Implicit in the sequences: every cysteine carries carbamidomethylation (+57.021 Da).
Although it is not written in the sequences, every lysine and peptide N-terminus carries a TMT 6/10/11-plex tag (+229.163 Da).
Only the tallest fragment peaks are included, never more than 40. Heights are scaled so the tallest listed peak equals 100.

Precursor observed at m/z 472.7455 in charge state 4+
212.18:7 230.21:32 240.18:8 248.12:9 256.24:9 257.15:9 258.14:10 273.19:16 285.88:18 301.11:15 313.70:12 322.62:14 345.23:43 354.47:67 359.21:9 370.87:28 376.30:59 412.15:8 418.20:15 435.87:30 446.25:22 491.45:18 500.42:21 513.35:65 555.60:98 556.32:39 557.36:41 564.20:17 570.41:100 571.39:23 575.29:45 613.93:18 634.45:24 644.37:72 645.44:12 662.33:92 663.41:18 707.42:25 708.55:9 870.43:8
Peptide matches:
1. DETSVQEYHGHK - 99%
Formula: C76[13C]8H128N20[15N]2O27
Explained intensity: 60%
Bond coverage: 10 of 11
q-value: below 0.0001
From protein: Prolyl endopeptidase (Prep, Q9QUR6)
Neutral mass: 1886.953 Da
Peak assignments:
y3 2+: 285.88
b1: 345.23
y4 2+: 354.47
y1-NH3: 359.21
y1: 376.30
y5 2+: 435.87
a2: 446.25
y6-H2O 2+: 491.45
y6 2+: 500.42
y2: 513.35
y7 2+: 564.20
y3: 570.41
y3 iso1: 571.39
b3: 575.29
y8 2+: 613.93
b4: 662.33
b4 iso1: 663.41
y4: 707.42
y4 iso1: 708.55
y5: 870.43

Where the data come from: The sample was sourced from Mus musculus. Digestion: trypsin. The measurements were made on Orbitrap Eclipse. Fragment tolerance: 0.5 m/z.